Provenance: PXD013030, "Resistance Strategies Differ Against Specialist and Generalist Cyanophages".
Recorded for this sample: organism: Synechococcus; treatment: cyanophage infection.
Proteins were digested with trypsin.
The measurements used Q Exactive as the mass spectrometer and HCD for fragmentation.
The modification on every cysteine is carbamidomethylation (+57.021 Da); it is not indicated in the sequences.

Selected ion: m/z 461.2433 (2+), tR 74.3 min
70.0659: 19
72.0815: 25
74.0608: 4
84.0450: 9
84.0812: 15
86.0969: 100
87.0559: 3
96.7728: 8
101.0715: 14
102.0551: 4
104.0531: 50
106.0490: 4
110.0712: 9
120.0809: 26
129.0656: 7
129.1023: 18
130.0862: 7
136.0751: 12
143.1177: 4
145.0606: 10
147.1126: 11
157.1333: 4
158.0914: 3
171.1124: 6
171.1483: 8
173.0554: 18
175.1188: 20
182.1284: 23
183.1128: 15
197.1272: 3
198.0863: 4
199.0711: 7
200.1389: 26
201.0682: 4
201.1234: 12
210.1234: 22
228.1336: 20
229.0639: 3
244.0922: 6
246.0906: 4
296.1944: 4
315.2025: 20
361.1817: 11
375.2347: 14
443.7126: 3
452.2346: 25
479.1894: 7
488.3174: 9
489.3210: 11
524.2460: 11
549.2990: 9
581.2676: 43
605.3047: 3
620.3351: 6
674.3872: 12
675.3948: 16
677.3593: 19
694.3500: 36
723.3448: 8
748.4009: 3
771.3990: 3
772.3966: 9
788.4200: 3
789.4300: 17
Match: QVIGYGER (firm, 99%)
Modifications: none; Molecular formula: C40H64N12O13; Theoretical neutral mass: 920.4716 Da; Bond coverage: 5 of 7; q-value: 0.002; Precursor neutral mass: 920.472 Da; Order not fixed by the main ion series: Q1-V2, G6-E7
Fragment annotation: 72.08 (Imm-V); 84.05 (Imm-E-H2O); 86.10 (Imm-L/I); 101.07 (a1); 102.06 (Imm-E); 136.08 (Imm-Y); 143.12 (internal IG-CO); 158.09 (y1-NH3); 171.11 (internal IG); 175.12 (y1); 200.14 (a2); 210.12 (b2-H2O); 228.13 (b2); 361.18 (y3); 452.23 (precursor-H2O^2+); 524.25 (y4); 581.27 (y5); 694.35 (y6)